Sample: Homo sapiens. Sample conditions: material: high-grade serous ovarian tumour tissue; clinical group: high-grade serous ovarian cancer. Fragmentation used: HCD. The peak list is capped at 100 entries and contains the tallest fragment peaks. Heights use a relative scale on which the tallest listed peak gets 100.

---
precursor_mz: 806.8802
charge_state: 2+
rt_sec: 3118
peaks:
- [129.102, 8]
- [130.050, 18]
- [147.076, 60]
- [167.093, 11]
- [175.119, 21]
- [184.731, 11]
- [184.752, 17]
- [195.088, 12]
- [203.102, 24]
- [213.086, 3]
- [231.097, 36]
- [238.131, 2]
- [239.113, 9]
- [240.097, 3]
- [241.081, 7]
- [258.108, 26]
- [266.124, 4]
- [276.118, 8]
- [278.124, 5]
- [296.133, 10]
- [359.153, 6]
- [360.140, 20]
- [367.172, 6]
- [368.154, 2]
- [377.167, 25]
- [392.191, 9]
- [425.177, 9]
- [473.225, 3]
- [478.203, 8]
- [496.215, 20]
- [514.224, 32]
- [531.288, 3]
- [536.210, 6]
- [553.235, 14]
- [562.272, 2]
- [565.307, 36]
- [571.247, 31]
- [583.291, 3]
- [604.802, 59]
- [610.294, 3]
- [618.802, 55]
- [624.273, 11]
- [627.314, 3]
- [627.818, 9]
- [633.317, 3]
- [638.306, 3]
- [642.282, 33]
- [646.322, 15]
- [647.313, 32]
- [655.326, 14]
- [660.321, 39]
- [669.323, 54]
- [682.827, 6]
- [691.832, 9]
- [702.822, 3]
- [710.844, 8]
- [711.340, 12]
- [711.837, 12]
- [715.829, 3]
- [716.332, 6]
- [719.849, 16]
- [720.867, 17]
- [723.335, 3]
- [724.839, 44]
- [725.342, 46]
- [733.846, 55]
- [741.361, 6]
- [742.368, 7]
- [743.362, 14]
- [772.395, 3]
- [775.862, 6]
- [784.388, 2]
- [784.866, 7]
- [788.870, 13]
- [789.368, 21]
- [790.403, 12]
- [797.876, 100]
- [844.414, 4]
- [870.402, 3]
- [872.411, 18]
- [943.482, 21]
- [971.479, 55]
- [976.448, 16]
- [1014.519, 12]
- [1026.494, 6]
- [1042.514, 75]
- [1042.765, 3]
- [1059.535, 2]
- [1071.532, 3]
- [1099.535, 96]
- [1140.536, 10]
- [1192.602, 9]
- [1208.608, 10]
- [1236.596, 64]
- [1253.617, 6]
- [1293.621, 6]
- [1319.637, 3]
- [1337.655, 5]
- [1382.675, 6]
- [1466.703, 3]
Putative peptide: TEELNREVAGHTEQ
Confidence in the match: 99%
Not ruled out: none found
Modifications: none
Formula: C65H105N21O27
Mass error: -1.9 ppm
Share of listed intensity explained: 73%
Backbone bonds with an ion: 12 of 13
Protein match: Keratin, type I cytoskeletal 19 (KRT19, P08727)
Protein positions: 275-288
Species: Homo sapiens
Precursor neutral mass: 1611.746 Da
Peak annotations: y1-NH3 (130.05), y1 (147.08), int(GH-CO) (167.09), int(GH) (195.09), a2 (203.10), b2-H2O (213.09), b2 (231.10), int(HT) (239.11), y2-H2O (258.11), int(AGH) (266.12), y2 (276.12), int(GHT-H2O) (278.12), int(GHT) (296.13), y3-H2O (359.15), b3 (360.14), int(AGHT) (367.17), int(HTE) (368.15), y3 (377.17), int(GHTE) (425.18), b4 (473.23), y4-H2O (496.22), y4 (514.22), y5-H2O (553.24), y5 (571.25), b11-NH3++ (610.29), b11++ (618.80), y6-H2O (624.27), y11++ (627.31), y6 (642.28), b12-H2O++ (660.32), b12++ (669.32), y12-H2O++ (682.83), y12++ (691.83), y7-H2O (723.34), b13-H2O++ (724.84), b13-NH3++ (725.34), b13++ (733.85), b6 (743.36), precursor-H2O++ (797.88), a7 (844.41), y8 (870.40), b7 (872.41), a8 (943.48), b8 (971.48), a9 (1014.52), y9 (1026.49), b9 (1042.51), b10 (1099.54), y10 (1140.54), a11 (1208.61), b11 (1236.60), y11 (1253.62), b12-H2O (1319.64), b12 (1337.66), y12 (1382.68)